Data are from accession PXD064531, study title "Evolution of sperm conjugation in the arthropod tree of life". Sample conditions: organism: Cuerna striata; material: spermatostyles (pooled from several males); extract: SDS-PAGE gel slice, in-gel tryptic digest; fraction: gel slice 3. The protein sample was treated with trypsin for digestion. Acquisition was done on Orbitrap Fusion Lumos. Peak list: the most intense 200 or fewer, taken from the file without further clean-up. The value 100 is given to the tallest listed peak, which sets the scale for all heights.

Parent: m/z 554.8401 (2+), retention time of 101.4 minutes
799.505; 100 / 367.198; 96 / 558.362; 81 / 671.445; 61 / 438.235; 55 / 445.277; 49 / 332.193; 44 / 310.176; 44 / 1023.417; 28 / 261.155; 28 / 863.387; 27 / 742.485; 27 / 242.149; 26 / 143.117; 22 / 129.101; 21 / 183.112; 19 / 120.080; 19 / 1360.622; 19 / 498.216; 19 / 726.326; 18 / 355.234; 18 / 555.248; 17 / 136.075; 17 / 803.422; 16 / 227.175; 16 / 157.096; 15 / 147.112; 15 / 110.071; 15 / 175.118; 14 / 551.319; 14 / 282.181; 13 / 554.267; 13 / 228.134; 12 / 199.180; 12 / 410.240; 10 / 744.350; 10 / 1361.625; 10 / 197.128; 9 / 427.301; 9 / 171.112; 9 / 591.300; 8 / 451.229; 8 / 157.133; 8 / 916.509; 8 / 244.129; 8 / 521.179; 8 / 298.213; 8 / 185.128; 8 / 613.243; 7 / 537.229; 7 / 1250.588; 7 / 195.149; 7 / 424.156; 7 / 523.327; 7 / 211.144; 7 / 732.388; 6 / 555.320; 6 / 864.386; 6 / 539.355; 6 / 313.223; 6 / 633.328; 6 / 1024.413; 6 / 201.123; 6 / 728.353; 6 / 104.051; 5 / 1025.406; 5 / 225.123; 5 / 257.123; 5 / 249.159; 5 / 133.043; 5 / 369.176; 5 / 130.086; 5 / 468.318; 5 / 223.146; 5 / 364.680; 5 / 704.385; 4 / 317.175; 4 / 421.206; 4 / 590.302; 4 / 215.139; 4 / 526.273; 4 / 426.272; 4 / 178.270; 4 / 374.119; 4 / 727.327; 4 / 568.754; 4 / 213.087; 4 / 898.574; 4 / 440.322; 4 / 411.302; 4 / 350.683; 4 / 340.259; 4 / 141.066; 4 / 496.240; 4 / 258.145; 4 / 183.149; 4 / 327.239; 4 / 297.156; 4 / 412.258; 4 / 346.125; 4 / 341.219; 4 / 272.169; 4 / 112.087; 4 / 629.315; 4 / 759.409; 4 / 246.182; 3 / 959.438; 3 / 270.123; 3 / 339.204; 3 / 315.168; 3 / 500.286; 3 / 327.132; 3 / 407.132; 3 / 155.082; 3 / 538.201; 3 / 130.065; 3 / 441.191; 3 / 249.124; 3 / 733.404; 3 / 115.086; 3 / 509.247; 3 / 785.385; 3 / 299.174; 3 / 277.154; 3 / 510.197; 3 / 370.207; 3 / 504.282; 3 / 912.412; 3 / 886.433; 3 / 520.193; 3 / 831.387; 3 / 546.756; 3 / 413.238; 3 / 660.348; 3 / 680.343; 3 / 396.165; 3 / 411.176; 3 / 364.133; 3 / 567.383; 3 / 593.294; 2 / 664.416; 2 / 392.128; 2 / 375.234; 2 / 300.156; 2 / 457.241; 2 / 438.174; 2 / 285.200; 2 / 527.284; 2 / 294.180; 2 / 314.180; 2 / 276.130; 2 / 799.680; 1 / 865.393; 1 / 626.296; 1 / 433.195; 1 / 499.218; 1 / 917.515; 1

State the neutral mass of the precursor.
A neutral mass of 1107.666 Da follows from (m/z − 1.00728) × 2.

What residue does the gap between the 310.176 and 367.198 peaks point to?
The distance between the peaks is 57.022, which fits the residue mass of glycine (G), 57.021.

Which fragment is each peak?
- 147.112: y(1)
- 261.155: y(2)
- 332.193: y(3)
- 445.277: y(4)
- 558.362: y(5)
- 671.445: y(6)
- 742.485: y(7)
- 799.505: y(8)
- 898.574: y(9)
- 310.176: b(3)
- 367.198: b(4)
- 438.235: b(5)
- 551.319: b(6)
- 129.101: y(1)-H2O
- 130.086: y(1)-NH3
- 244.129: y(2)-NH3
- 314.180: y(3)-H2O
- 315.168: y(3)-NH3
- 421.206: b(5)-NH3
- 183.112: a(2)
- 282.181: a(3)
- 339.204: a(4)
- 410.240: a(5)
- 523.327: a(6)
- 157.096: VG internal
- 157.133: AI-CO internal
- 185.128: AI internal
- 199.180: IL-CO internal
- 227.175: IL internal
- 228.134: VGA internal
- 242.149: GAI internal
- 298.213: AIL internal
- 299.174: LAN internal
- 340.259: ILL internal
- 341.219: VGAI internal
- 355.234: GAIL internal
- 412.258: LLAN internal

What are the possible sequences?
[Gln->pyro-Glu]-QVVGAILLANK
Probability: 99%
Alternative assignments: none found

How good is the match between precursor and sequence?
Taking 554.8399 as the calculated m/z, the error equals +0.4 ppm.